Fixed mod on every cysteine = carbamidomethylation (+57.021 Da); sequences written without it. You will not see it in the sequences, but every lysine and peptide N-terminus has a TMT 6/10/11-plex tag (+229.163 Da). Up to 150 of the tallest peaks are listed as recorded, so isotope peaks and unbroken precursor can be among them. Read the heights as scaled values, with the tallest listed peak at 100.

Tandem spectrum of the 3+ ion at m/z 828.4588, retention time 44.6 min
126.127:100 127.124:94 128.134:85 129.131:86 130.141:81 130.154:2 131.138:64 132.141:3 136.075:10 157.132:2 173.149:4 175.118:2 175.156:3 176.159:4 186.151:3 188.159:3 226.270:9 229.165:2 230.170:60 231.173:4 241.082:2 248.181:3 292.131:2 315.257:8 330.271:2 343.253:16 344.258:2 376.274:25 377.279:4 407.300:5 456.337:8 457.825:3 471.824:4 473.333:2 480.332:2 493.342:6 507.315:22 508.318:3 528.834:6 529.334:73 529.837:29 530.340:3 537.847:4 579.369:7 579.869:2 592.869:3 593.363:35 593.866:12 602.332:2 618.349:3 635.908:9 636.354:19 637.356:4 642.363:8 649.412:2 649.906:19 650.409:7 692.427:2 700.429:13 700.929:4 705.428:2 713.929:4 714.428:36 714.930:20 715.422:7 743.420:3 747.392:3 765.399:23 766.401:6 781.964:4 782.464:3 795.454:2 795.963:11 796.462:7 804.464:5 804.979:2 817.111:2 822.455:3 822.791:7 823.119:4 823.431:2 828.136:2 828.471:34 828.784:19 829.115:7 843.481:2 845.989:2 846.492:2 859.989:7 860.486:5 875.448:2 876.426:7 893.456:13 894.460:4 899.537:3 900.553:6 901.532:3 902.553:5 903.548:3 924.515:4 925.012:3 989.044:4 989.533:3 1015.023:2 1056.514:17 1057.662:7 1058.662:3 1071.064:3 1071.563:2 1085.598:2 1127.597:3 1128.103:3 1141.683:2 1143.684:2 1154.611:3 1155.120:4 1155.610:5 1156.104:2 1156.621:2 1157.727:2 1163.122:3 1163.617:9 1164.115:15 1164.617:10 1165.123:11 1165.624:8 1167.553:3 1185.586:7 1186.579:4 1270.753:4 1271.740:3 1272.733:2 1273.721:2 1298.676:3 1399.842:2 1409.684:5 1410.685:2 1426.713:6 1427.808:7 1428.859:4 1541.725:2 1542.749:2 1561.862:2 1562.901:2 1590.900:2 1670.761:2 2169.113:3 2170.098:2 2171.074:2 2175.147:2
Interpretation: LIKEDQLEYQEEMK 99%
Elemental formula: C102[13C]12H186N21[15N]3O34S
Monoisotopic mass: 2482.3598 Da
Precursor error: -2.1 ppm
Backbone bonds with an ion: 13 of 13
Organism: Homo sapiens
Identified fragments:
376.274 → y1
507.315 → y2
636.354 → y3
765.399 → y4
893.456 → y5
1056.514 → y6
1426.713 → y9
1541.725 → y10
1670.761 → y11
1071.064 → y13^2
343.253 → b1
456.337 → b2
407.300 → b3^2
471.824 → b4^2
1057.662 → b5
529.334 → b5^2
593.363 → b6^2
649.906 → b7^2
714.428 → b8^2
1590.900 → b9
795.963 → b9^2
859.989 → b10^2
924.515 → b11^2
989.044 → b12^2
618.349 → y3-H2O
747.392 → y4-H2O
875.448 → y5-H2O
876.426 → y5-NH3
1167.553 → y7-H2O
1409.684 → y9-NH3
705.428 → b8-H2O^2
315.257 → a1
822.455 → precursor-H2O^3
822.791 → precursor-NH3^3
292.131 → internal-YQ
602.332 → internal-KED
136.075 → immonium Y
230.170 → whole tag
126.127 → tag reporter
127.124 → tag reporter
128.134 → tag reporter
129.131 → tag reporter
130.141 → tag reporter
131.138 → tag reporter
132.141 → tag reporter iso1
231.173 → whole tag iso1
344.258 → b1 iso1
377.279 → y1 iso1
508.318 → y2 iso1
529.837 → b5^2 iso1
530.340 → b5^2 iso2
593.866 → b6^2 iso1
637.356 → y3 iso1
650.409 → b7^2 iso1
714.930 → b8^2 iso1
766.401 → y4 iso1
796.462 → b9^2 iso1
823.119 → precursor-NH3^3 iso1
860.486 → b10^2 iso1
894.460 → y5 iso1
925.012 → b11^2 iso1
1058.662 → b5 iso1
1071.563 → y13^2 iso1
1410.685 → y9-NH3 iso1

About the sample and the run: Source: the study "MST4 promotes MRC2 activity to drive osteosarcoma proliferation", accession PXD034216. Species sampled: Homo sapiens. The study examines how the kinase MST4 drives osteosarcoma cell proliferation. SaOS-2 osteosarcoma cells overexpressing MST4 were compared with empty-vector control cells (three dish replicates each) by TMT-labelled quantitative proteomics, with follow-up PRM validation and siRNA knockdown of candidate proteins. Sample conditions: strain: SaOS-2; material: osteosarcoma cells; tmt mix: MST4 overexpression and empty vector control, three replicates each. Peptides were generated by digestion with trypsin. Acquisition: HCD on Orbitrap Fusion.